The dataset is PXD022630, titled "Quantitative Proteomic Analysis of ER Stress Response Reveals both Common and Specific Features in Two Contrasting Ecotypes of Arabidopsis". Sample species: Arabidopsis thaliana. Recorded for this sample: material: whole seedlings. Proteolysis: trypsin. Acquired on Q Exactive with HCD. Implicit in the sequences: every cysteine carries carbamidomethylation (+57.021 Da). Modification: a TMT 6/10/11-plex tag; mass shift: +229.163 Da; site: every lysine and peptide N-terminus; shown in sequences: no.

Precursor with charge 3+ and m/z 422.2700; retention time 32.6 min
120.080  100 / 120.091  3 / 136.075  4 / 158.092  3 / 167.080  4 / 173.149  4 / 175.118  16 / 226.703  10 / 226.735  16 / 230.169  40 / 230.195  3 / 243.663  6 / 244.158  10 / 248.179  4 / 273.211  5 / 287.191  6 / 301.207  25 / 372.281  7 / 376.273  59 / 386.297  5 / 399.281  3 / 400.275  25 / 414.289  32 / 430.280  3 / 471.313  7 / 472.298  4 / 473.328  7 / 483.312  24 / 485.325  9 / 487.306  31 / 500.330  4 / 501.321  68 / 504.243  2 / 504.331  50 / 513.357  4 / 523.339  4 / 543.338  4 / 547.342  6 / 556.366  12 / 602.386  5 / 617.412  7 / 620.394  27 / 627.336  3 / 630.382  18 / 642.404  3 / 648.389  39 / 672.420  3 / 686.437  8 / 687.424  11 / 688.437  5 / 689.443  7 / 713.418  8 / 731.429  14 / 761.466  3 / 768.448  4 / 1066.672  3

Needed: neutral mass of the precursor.
By the relation M = (m/z − 1.00728) × 3, M is 1263.788 Da.

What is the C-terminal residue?
Residue: lysine (K).

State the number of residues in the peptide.
Length: 7 residues.

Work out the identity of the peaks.
120.080,F immonium
230.169,tag ion
244.158,y(2)-NH3++
273.211,a(1)+
301.207,b(1)+
376.273,y(1)+
386.297,a(2)+
414.289,b(2)+
473.328,a(3)+
483.312,b(3)-H2O+
487.306,y(2)-NH3+
501.321,b(3)+
504.331,y(2)+
617.412,y(3)+
620.394,a(4)+
630.382,b(4)-H2O+
648.389,b(4)+
761.466,b(5)+

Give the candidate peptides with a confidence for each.
ALSFLQK
How sure: 99%

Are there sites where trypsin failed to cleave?
It has none.

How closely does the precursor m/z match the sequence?
The m/z should be 422.2725 in theory, so the error is -5.9 ppm.

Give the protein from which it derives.
Protease Do-like 7 (DEGP7, Q8RY22), residues 242 to 248; the same sequence is also encoded elsewhere (other genes: 2).